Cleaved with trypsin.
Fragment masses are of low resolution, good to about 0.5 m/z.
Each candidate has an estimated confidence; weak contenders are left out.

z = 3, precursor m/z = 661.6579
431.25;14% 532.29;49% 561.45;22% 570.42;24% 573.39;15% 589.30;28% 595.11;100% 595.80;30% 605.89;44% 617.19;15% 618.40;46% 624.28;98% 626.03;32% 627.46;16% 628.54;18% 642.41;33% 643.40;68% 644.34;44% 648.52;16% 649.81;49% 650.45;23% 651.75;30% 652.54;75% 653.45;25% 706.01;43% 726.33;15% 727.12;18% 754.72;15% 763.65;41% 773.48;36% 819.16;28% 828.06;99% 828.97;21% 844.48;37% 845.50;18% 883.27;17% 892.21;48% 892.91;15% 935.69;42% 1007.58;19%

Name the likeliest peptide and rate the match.
ISKEDC[Carbamidomethyl]DKYALQTQQR 99%

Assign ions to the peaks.
431.25  y3
532.29  y4
773.48  y6
844.48  y7
1007.58  y8
626.03  y10^2
706.01  y11^2
763.65  y12^2
828.06  y13^2
892.21  y14^2
595.11  y14^3
935.69  y15^2
624.28  y15^3
573.39  b5
570.42  b9^2
605.89  b10^2
726.33  b12^2
845.50  y7 M+1

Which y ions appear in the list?
y3, y4, y6, y7, y8, y10, y11, y12, y13, y14 and y15.